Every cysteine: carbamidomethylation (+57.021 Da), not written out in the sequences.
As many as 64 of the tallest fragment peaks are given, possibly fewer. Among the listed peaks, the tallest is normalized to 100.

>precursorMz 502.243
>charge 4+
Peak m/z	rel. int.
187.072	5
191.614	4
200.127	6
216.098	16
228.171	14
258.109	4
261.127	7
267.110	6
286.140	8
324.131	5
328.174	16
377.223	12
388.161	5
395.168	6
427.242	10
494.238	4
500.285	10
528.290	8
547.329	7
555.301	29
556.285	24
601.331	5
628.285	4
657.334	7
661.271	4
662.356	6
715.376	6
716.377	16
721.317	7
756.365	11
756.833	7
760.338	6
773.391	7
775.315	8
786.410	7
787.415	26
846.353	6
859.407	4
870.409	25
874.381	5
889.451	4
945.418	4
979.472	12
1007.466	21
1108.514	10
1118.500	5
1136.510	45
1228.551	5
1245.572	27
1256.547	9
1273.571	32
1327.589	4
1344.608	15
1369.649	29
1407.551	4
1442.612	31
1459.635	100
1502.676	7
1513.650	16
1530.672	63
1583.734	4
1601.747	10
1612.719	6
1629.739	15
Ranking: {"GNRVEEANHEHADAVVKM": "99%"}
Modifications: none
Elemental formula: C82H132N28O29S
Calculated mass: 2004.9436 Da
Explained intensity: 73%
Protein match: Nucleoporin Nup54 alpha-helical domain-containing protein (npp-1, Q9U3B9)
Position in protein: 497-514
Precursor neutral mass: 2004.943 Da
Order taken from the database: G1-R3, E6-A7, V16-M18
Marked peaks: 187.072 = internal AD | 228.171 = internal VK | 258.109 = internal ADA | 261.127 = y2-NH3 | 267.110 = internal HE | 286.140 = internal DAV | 324.131 = internal HAD | 328.174 = b3 | 377.223 = y3 | 395.168 = internal HADA | 427.242 = b4 | 528.290 = a5 | 547.329 = y5 | 556.285 = b5 | 628.285 = b11-H2O^2 | 662.356 = y6 | 715.376 = y7-H2O | 721.317 = b13-H2O^2 | 756.365 = b7 | 756.833 = b14-H2O^2 | 870.409 = b8 | 979.472 = a9 | 1007.466 = b9 | 1108.514 = a10 | 1118.500 = b10-H2O | 1136.510 = b10 | 1245.572 = a11 | 1256.547 = b11-NH3 | 1273.571 = b11 | 1327.589 = b12-NH3 | 1344.608 = b12 | 1442.612 = b13-NH3 | 1459.635 = b13 | 1502.676 = a14 | 1513.650 = b14-NH3 | 1530.672 = b14 | 1601.747 = a15 | 1612.719 = b15-NH3 | 1629.739 = b15

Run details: The sample derives from Caenorhabditis elegans. Sample details: strain: syp-4::ha(ie29); gfp::cosa-1(meIs8); genotype: HA-tagged SYP-4, GFP-tagged COSA-1; material: meiotic nuclei from germline; time: young adult (48 hours after L1); medium: peptone-enriched nematode growth medium with E. coli OP50; treatment: bait: anti-HA antibody (SYP-4::HA); extract: anti-HA immunoprecipitation, in-gel digestion. Digest: chymotrypsin.